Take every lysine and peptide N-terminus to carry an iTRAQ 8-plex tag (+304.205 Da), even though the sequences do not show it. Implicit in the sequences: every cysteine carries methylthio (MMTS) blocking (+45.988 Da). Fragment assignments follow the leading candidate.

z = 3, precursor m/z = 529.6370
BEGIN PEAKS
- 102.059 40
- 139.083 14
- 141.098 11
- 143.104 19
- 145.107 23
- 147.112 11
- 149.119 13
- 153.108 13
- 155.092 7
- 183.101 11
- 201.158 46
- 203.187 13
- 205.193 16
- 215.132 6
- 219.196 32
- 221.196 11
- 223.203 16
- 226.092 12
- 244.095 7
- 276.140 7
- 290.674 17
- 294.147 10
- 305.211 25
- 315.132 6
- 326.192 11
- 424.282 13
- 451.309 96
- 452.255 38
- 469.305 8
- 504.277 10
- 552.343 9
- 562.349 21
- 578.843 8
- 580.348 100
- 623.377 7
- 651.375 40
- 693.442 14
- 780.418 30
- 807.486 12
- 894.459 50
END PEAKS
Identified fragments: 693.442 -> y3 +LEK | 807.486 -> y4 +N | 651.375 -> b3 +FQA | 780.418 -> b4 +E | 894.459 -> b5 +N | 562.349 -> y2-H2O | 424.282 -> a1 | 552.343 -> a2 | 623.377 -> a3 | 315.132 -> int(AEN) | 305.211 -> intact tag
Sequences that fit:
#1 FQAENLEK (confidence 0.99)
Modifications: only the fixed ones | Elemental formula: C57[13C]14H115N17[15N]2O21 | Theoretical neutral mass: 1585.8925 Da | Error: -2.1 ppm | Explained intensity: 27% | Backbone bonds with an ion: 3 of 7 | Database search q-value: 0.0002 | Observed mass: 1585.889 Da | Stretches of unproven order: F1-A3, L6-K8

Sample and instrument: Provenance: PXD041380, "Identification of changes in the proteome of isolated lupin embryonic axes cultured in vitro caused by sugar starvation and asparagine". Organisms in this study: Lupinus albus and Lupinus mutabilis. Digestion was done with trypsin. Measurements were performed with Q Exactive as the instrument.